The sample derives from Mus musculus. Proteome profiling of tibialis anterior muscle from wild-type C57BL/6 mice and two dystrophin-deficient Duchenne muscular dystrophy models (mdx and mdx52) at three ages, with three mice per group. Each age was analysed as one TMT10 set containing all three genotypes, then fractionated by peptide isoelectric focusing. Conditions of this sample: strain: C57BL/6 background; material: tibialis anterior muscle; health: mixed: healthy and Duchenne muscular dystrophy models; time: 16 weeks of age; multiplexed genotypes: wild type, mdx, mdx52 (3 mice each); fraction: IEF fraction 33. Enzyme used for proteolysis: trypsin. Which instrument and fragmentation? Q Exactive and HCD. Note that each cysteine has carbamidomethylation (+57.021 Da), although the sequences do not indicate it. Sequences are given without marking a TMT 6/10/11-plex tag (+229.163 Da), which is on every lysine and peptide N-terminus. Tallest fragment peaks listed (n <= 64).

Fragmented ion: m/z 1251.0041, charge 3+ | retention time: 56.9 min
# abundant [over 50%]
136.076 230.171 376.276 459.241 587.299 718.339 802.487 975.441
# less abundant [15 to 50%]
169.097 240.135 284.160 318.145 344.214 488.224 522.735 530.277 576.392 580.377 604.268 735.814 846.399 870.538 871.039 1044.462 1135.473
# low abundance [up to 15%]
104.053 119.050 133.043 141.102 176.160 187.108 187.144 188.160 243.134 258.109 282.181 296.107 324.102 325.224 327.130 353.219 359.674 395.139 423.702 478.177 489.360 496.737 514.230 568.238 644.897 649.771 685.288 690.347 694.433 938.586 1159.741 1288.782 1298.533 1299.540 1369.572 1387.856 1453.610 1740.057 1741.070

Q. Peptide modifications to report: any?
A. Nope.

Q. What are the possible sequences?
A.
* NDAGMQECYATLSVLEPAAIVEKPESIK (0.99)

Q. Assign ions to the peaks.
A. 104.053 = immonium M, 133.043 = immonium C(cam), 136.076 = immonium Y, 141.102 = internal PA-CO, 169.097 = internal PA, 187.108 = internal SV, 230.171 = intact tag, 240.135 = internal PAA, 243.134 = internal LE, 258.109 = internal QE, 296.107 = internal CY-CO, 324.102 = internal CY, 344.214 = b1+, 353.219 = y4++, 376.276 = y1+, 395.139 = internal CYA, 459.241 = b2+, 489.360 = y2+, 530.277 = b3+, 576.392 = y3+, 580.377 = y6++, 587.299 = b4+, 644.897 = y7++, 690.347 = a5+, 694.433 = y8++, 718.339 = b5+, 802.487 = y5+, 846.399 = b6+, 870.538 = y12++, 871.039 = y12++ M+1, 975.441 = b7+, 1135.473 = b8+, 1159.741 = y6+, 1288.782 = y7+, 1298.533 = b9+, 1299.540 = b9+ M+1, 1369.572 = b10+, 1387.856 = y8+, 1740.057 = y12+, 1741.070 = y12+ M+1

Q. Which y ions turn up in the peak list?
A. y1, y2, y3, y4, y5, y6, y7, y8 and y12.

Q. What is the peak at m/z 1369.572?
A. m/z 1369.572 = b10+; the first 10 residues (NDAGMQECYA), charge 1+.

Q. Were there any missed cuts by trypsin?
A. None were missed.

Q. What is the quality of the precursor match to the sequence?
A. m/z calculated: 1251.0016. Resulting error: +2.0 ppm.